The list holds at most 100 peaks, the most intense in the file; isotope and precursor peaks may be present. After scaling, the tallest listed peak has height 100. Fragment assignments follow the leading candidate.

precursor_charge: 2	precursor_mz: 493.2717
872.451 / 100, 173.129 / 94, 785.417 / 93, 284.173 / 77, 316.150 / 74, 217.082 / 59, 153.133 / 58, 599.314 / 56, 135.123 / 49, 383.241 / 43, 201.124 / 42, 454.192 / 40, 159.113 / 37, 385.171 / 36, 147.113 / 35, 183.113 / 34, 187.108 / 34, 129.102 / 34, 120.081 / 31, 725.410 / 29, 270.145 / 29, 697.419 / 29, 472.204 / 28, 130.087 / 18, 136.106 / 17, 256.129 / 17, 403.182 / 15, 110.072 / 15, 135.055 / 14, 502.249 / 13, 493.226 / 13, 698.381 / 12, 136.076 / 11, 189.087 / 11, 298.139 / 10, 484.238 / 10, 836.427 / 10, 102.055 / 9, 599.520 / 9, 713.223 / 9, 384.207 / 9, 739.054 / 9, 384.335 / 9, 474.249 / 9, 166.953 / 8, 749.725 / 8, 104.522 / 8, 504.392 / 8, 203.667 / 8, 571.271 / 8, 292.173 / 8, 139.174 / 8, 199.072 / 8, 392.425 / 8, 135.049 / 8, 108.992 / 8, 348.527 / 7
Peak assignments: 153.133 = y(1) +K[Label:13C(6)]; 284.173 = y(2) +M; 383.241 = y(3) +V; 599.314 = y(5) +SE; 698.381 = y(6) +V; 785.417 = y(7) +S; 872.451 = y(8) +S; 201.124 = b(2) +IS; 474.249 = b(5) +SVS; 135.123 = y(1)-H2O; 136.106 = y(1)-NH3; 384.207 = y(7)-H2O²⁺; 183.113 = b(2)-H2O; 270.145 = b(3)-H2O; 173.129 = a(2); 159.113 = int(SV-CO); 187.108 = int(SV); 189.087 = int(SE-CO); 199.072 = int(SE-H2O); 217.082 = int(SE); 298.139 = int(VSE-H2O); 316.150 = int(VSE); 403.182 = int(SVSE); 102.055 = E immonium
Top candidate: ISSVSEVMK[Label:13C(6)] - 99%
Mass error: +3.2 ppm
Share of listed intensity explained: 66%
Bond coverage: 8 of 8
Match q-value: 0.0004
Organism: Mus musculus
Order not fixed by the main ion series: none

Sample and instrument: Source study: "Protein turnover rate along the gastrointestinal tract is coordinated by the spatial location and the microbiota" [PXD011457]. Species of origin: Mus musculus. The enzyme used for digestion was trypsin. Ion dissociation was performed by HCD.